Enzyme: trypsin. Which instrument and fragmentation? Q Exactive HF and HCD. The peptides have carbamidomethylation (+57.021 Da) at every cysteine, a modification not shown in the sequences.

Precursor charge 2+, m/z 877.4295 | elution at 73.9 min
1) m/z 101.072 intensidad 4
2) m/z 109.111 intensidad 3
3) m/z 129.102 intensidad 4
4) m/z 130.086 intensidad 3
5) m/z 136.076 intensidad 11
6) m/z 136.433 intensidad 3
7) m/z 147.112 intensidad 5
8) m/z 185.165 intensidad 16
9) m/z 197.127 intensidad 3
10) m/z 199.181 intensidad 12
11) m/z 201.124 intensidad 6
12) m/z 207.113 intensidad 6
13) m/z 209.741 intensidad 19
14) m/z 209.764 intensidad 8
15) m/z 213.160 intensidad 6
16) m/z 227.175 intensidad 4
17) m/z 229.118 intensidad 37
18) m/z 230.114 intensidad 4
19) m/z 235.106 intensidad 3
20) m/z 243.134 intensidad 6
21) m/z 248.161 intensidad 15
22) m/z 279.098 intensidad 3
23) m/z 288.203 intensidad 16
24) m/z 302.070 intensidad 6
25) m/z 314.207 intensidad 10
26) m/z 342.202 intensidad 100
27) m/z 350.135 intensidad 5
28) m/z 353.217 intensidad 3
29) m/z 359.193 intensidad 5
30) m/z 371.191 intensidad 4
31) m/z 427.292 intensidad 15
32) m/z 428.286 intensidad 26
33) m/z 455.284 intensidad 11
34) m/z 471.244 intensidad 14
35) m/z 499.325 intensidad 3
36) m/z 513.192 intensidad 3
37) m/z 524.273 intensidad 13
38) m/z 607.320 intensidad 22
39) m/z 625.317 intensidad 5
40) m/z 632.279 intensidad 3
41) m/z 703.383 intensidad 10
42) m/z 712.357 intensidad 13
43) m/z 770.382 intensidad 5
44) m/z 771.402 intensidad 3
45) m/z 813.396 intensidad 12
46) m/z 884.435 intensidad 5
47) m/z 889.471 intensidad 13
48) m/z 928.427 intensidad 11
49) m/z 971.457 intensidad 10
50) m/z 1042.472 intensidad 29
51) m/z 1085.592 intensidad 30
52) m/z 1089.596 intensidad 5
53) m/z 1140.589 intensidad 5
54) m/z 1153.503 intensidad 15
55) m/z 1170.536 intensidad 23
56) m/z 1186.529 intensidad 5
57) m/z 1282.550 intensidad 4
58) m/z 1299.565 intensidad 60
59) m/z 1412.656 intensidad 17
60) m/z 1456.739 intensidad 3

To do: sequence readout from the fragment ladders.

Precursor at m/z 877.4295 and 2+, hence neutral mass 1752.844 Da.

Reading the y ions from the C-terminus, with water plus a proton (19.018) as the start:
y1 147.112: +128.094 = K
y2 248.161: +101.049 = T
y4 524.273: +276.112 = possibly E + F
y5 625.317: +101.044 = T
y6 712.357: +87.040 = S
y7 813.396: +101.039 = T
y8 928.427: +115.031 = D
y9 1042.472: +114.045 = N
y10 1170.536: +128.064 = Q
y11 1299.565: +129.029 = E
y12 1412.656: +113.091 = L/I
MH+ - last y ion: 341.20 = a stretch of undetermined residues

b ions, from the N-terminus, starting at a proton (1.007):
b2 229.118: +228.111 = possibly D + L/I, or E + V, or M + P
b3 342.202: +113.084 = L/I
b4 455.284: +113.082 = L/I

That gives [gap 228.111]LLEQNDTST[gap 276.112]TK; these steps do not settle the rest. I and L are not distinguished.

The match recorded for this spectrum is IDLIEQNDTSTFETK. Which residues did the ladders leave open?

- ID: calculated 228.111, observed 228.111
- FE: calculated 276.111, observed 276.112
Its calculated mass is 1752.842 Da, and the precursor gives 1752.844.

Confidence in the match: 0.99
Ions assigned:
101.07  immonium Q
129.10  y1-H2O
130.09  y1-NH3
147.11  y1
199.18  internal LI-CO
201.12  a2
227.18  internal LI
229.12  b2
243.13  internal IE
248.16  y2
314.21  a3
342.20  b3
359.19  y3-H2O
371.19  internal IEQ
427.29  a4
455.28  b4
471.24  internal DLIE
524.27  y4
607.32  y5-H2O
625.32  y5
712.36  y6
813.40  y7
928.43  y8
1042.47  y9
1153.50  y10-NH3
1170.54  y10
1282.55  y11-NH3
1299.57  y11
1412.66  y12